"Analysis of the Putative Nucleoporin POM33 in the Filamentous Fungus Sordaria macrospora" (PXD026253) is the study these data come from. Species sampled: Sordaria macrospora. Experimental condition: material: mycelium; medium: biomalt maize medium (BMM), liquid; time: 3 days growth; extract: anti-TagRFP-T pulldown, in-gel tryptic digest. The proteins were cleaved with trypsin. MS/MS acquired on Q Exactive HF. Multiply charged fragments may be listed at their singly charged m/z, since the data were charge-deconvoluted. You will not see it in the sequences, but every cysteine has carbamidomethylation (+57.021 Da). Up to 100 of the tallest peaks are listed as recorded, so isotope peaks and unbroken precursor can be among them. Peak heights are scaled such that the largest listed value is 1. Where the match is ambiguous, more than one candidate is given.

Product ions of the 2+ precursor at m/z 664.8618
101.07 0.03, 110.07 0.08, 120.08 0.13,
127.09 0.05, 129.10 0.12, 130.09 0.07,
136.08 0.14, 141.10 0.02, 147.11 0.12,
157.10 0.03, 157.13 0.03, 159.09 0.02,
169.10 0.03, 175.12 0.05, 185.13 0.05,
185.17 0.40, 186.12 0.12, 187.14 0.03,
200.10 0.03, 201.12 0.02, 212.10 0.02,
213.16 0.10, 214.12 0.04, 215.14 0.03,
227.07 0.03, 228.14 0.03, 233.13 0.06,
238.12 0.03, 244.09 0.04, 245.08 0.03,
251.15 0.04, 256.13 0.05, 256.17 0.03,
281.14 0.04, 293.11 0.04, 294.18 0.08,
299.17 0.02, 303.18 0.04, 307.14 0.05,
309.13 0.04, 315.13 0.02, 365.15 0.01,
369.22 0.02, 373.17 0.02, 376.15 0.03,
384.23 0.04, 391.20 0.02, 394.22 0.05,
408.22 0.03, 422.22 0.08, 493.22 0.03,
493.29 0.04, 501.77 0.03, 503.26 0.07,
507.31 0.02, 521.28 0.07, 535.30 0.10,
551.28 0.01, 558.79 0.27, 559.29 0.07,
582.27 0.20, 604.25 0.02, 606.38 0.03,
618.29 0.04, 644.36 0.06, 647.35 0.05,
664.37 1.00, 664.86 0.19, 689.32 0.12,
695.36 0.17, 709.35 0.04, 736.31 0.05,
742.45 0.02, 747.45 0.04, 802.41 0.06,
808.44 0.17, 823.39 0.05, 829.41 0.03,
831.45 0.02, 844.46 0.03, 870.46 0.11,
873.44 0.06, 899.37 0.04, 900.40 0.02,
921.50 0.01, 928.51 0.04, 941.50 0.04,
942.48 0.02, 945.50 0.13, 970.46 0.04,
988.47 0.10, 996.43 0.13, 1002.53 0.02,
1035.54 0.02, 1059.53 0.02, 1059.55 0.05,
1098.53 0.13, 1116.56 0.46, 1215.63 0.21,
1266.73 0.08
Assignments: nothing assigned
Suggested sequence: unassigned